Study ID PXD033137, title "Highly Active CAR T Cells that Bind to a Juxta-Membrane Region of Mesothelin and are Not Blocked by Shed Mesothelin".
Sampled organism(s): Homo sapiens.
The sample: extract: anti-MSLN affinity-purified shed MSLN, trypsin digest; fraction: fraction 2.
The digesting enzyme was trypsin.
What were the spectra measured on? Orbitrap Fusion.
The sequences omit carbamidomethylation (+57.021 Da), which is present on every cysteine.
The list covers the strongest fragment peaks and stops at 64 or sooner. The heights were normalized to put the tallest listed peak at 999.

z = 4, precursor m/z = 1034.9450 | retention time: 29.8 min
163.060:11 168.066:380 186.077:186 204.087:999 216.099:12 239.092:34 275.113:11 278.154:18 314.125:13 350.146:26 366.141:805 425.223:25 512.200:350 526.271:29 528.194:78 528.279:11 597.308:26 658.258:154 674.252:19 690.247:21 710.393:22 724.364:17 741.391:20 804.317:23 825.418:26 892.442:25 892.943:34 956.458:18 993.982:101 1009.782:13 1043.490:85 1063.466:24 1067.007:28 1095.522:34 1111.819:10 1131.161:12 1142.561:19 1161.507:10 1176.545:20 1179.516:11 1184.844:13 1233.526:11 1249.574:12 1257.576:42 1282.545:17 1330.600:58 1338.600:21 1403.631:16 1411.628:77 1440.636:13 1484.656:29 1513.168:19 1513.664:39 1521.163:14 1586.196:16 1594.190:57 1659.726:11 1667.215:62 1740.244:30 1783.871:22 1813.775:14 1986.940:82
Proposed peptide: ALSQQNVSMDLATFMK with an N-glycan of about 2353 Da, composition not settled
Certainty: 90%
Observed mass: 4135.751 Da
Marked peaks: y2 278.154 | y3 425.223 | y4 526.271 | y5 597.308 | y6 710.393 | y7 825.418 | y8 956.458 | y9 1043.490 | y10 1142.561 | b5 528.279 | b7 741.391 | b7-NH3 724.364 | HexNAc-2H2O 168.066 | HexNAc-H2O 186.077 | HexNAc 204.087 | HexHexNAc 366.141 | Hex2HexNAc 528.194 | Y0++ 892.442 | Y1++ 993.982 | Y2++ 1095.522 | Y3++ 1176.545 | Y4++ 1257.576 | Y5++ 1338.600 | Y0 1783.871 | Y1 1986.940 | internal-SQ 216.099 | Y0++ 13C 892.943